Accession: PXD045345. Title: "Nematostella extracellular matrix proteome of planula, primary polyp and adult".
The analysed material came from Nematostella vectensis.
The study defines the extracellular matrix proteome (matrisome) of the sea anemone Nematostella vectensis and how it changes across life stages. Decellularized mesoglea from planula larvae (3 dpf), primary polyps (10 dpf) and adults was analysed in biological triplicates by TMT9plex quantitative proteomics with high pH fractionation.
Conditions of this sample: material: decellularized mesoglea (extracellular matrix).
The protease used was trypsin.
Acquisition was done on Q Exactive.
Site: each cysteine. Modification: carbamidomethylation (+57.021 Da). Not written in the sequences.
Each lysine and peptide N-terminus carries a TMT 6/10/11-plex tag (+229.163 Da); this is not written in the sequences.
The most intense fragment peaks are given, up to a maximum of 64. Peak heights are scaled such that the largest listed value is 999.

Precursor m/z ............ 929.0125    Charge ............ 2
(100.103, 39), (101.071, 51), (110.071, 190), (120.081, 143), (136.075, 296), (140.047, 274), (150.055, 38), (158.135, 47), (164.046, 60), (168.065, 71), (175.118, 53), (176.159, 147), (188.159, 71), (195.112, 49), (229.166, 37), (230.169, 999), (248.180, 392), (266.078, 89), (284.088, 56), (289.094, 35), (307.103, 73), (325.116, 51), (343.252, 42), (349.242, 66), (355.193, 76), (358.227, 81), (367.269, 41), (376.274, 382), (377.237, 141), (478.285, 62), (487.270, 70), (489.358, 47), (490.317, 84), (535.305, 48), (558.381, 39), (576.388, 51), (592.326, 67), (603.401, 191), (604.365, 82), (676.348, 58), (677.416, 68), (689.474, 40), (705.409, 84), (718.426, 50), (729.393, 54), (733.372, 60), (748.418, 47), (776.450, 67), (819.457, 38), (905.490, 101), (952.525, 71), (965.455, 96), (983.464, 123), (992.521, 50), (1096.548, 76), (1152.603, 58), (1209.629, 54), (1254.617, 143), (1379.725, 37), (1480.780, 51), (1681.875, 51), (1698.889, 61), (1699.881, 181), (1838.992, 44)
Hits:
#1 FTGGLAESFDLNK - high
Formula: C79[13C]8H135N17[15N]2O25; Theoretical neutral mass: 1856.0086 Da; Error: +1.0 ppm; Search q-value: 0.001; Protein: Uncharacterized protein (NEMVEDRAFT_v1g243450, A7S7W7); Position in protein: 179-191; Protein's organism: Nematostella vectensis; Neutral mass: 1856.010 Da
Peak identities:
120.081: imm(F)
230.169: intact tag
349.242: a1
376.274: y1
377.237: b1
478.285: b2
490.317: y2
535.305: b3
592.326: b4
603.401: y3
677.416: a5
705.409: b5
718.426: y4
776.450: b6
905.490: b7
952.525: y6
992.521: b8
1152.603: y8
1254.617: b10
1379.725: y11
1480.780: y12